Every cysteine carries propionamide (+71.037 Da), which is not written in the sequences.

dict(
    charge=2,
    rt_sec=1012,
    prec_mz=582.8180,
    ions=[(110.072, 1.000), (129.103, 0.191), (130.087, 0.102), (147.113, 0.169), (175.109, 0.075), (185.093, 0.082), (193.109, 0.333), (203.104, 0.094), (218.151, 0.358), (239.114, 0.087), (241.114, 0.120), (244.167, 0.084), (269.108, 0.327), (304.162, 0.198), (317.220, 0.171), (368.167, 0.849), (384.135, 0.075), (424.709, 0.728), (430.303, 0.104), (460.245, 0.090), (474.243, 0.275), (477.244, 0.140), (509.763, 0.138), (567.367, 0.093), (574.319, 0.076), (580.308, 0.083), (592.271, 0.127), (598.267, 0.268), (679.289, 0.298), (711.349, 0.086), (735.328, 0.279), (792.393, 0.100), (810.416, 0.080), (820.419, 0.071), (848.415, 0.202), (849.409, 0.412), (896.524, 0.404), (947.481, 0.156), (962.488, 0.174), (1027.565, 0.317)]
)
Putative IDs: {"HMDTLHLVAK": 0.99}
Modifications: none; Theoretical neutral mass: 1163.6121 Da; Error: +8.0 ppm; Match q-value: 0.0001; Observed mass: 1163.621 Da
Fragment ions: immonium H (110.072), y1-H2O (129.103), y1-NH3 (130.087), y1 (147.113), y2 (218.151), a2 (241.114), b2 (269.108), y3 (317.220), b6^2 (368.167), b3 (384.135), b7^2 (424.709), y4 (430.303), b8^2 (474.243), b9^2 (509.763), y5 (567.367), b5 (598.267), b6 (735.328), a7 (820.419), b7 (848.415), y8 (896.524), b8 (947.481), y9 (1027.565)

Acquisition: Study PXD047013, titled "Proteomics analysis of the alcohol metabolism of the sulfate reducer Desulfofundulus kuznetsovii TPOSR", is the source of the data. This sample is of Desulfofundulus sp. TPOSR origin. Conditions of this sample: strain: TPOSR (DSM 110707); genome: GCF_011393055.1; material: cells; treatment: lactate (20 mM) as electron donor; time: mid-exponential phase. Enzyme: trypsin. Fragmentation: HCD; instrument: Orbitrap Exploris 480.